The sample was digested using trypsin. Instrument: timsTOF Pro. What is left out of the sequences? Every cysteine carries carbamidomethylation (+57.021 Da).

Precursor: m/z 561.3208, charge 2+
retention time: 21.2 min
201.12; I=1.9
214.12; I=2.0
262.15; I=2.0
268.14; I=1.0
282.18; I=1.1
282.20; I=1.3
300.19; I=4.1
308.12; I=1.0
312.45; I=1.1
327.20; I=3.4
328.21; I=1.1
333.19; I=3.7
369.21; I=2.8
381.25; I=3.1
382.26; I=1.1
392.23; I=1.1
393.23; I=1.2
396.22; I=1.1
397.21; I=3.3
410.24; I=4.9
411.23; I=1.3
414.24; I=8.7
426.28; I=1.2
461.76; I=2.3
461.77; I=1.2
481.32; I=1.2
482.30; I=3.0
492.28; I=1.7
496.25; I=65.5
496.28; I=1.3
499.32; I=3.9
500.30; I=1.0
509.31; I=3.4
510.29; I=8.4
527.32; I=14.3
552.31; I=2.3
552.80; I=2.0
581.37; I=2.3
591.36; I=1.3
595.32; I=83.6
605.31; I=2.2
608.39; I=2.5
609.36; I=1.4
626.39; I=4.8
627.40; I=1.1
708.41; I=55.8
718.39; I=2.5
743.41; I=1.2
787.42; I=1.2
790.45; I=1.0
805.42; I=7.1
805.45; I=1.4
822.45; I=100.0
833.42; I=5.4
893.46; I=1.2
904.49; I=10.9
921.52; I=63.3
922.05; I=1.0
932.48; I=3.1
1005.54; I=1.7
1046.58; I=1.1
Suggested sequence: unassigned
Neutral mass: 1120.627 Da